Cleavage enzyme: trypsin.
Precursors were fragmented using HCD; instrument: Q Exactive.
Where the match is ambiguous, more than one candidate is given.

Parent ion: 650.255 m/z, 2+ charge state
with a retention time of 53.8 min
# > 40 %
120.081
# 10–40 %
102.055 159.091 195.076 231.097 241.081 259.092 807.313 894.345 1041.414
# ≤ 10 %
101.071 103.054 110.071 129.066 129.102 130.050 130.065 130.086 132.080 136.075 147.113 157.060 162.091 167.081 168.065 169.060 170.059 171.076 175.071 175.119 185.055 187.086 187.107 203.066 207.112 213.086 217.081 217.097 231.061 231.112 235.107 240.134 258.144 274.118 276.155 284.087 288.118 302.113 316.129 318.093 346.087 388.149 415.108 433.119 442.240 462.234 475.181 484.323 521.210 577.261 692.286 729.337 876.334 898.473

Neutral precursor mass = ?
The value is 1298.495 Da, the product of (m/z − 1.00728) and 2.

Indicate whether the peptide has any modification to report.
None.

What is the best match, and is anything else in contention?
1. EEFSDDDWEK - near certain, 99%

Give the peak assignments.
mz,ion
102.06,a1
120.08,F immonium
129.10,y1-18
130.09,y1-17
147.11,y1
159.09,W immonium
175.07,internal-SD-28
185.06,internal-SD-18
203.07,internal-SD
207.11,internal-FS-28
217.10,internal-FS-18
231.06,internal-DD
231.10,a2
235.11,internal-FS
241.08,b2-18
258.14,y2-18
259.09,b2
274.12,internal-DW-28
276.16,y2
302.11,internal-DW
316.13,internal-WE
318.09,internal-SDD
346.09,internal-DDD
388.15,b3-18
433.12,internal-SDDD
462.23,y3
475.18,b4-18
521.21,y8(2+)
577.26,y4
692.29,y5
807.31,y6
876.33,y7-18
894.35,y7
1041.41,y8

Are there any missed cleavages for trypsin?
Count: 0.

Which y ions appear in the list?
y1, y2, y3, y4, y5, y6, y7 and y8.